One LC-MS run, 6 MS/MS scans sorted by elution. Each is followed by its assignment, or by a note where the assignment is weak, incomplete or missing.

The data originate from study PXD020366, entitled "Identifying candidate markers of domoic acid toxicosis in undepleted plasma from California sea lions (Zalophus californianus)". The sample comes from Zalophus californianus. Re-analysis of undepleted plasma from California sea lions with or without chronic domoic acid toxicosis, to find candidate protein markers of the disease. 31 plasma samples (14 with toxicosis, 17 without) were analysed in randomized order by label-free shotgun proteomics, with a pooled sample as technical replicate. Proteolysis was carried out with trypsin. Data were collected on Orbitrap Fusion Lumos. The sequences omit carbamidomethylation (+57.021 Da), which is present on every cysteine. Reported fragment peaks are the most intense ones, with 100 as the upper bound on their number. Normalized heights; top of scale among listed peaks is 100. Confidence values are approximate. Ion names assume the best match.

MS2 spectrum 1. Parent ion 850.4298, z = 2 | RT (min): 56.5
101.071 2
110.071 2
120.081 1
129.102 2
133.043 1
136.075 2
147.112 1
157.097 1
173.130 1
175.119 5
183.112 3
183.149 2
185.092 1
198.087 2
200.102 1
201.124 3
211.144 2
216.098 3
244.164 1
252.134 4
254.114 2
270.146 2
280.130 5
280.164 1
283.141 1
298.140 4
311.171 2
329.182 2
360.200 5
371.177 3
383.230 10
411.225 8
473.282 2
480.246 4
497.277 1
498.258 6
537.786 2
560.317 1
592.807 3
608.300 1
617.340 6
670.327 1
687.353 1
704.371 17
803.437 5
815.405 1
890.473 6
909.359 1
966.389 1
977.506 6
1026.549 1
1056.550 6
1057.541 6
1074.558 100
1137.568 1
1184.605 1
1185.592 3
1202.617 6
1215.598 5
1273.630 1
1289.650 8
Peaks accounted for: -
Putative peptide: unassigned
Precursor neutral mass: 1698.845 Da

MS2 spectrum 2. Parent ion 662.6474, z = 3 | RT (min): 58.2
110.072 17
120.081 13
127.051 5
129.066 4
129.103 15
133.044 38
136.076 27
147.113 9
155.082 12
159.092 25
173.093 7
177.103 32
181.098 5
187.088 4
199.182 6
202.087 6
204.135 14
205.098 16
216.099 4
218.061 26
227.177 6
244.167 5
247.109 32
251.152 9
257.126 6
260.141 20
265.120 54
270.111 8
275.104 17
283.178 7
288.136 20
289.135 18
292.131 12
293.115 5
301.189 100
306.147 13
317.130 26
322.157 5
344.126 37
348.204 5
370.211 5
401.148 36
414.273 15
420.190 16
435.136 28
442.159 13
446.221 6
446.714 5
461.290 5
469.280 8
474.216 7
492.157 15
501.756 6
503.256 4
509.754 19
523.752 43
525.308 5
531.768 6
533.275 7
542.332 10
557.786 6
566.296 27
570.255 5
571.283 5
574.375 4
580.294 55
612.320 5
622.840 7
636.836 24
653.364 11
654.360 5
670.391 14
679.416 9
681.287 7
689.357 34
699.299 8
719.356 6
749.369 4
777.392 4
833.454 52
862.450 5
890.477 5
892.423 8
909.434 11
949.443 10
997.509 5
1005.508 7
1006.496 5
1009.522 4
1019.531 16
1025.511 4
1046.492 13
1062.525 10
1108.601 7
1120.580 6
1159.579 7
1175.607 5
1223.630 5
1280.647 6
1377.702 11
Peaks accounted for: -
Putative peptide: not identified
Precursor neutral mass: 1984.920 Da

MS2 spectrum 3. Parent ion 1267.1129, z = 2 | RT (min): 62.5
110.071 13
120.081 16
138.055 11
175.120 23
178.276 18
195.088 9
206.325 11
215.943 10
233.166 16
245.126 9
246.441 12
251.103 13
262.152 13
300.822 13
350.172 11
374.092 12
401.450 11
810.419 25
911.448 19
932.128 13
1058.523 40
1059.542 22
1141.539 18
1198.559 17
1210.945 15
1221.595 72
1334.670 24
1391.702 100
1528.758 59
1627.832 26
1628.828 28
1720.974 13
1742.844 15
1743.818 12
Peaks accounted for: -
Putative peptide: no reliable match
Precursor neutral mass: 2532.211 Da

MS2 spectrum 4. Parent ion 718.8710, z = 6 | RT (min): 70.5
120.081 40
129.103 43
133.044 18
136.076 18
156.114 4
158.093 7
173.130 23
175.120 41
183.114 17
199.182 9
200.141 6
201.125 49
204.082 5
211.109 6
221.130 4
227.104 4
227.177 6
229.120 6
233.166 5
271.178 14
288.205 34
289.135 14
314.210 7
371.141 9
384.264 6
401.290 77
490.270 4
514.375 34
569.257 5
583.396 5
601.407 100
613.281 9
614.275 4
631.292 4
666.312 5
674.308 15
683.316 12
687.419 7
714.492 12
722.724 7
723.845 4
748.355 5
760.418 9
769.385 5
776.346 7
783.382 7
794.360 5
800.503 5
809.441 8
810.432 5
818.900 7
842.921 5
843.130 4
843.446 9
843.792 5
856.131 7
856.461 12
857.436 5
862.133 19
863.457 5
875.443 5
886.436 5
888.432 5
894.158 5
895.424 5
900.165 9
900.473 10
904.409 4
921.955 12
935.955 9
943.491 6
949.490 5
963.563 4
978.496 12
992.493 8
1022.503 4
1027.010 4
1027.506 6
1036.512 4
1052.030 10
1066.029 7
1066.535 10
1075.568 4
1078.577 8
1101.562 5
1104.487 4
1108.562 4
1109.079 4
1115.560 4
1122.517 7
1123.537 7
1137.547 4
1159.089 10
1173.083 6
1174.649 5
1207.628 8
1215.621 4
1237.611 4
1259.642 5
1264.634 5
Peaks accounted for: -
Putative peptide: unknown
Precursor neutral mass: 4307.182 Da

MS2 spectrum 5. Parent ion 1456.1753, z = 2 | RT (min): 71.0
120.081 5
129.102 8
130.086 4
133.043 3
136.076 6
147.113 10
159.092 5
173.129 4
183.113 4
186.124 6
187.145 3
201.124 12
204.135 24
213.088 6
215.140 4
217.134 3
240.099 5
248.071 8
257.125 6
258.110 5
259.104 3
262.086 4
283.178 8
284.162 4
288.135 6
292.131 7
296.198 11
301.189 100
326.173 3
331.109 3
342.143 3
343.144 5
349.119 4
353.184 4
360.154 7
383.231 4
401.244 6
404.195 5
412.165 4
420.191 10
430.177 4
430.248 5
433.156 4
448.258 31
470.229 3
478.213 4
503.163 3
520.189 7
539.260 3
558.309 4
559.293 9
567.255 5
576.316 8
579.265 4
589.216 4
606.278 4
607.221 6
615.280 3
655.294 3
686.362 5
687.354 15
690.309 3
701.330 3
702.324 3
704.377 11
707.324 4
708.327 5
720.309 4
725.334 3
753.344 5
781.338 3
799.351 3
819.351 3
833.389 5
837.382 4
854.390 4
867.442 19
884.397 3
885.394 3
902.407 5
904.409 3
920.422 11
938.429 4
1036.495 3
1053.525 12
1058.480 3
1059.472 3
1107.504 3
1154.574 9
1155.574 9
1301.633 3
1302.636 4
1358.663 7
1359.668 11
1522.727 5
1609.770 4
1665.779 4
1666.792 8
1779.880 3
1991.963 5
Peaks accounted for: -
Putative peptide: not identified
Precursor neutral mass: 2910.336 Da

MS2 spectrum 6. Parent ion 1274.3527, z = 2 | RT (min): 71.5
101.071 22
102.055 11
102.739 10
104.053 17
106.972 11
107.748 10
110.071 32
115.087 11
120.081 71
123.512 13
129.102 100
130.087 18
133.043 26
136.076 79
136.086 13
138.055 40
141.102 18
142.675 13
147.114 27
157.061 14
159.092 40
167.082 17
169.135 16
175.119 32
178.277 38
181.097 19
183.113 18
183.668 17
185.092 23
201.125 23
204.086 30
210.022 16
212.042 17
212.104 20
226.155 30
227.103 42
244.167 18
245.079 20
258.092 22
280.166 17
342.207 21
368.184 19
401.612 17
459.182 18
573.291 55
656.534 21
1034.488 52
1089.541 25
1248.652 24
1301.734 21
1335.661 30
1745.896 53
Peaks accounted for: -
Putative peptide: unknown
Precursor neutral mass: 2546.691 Da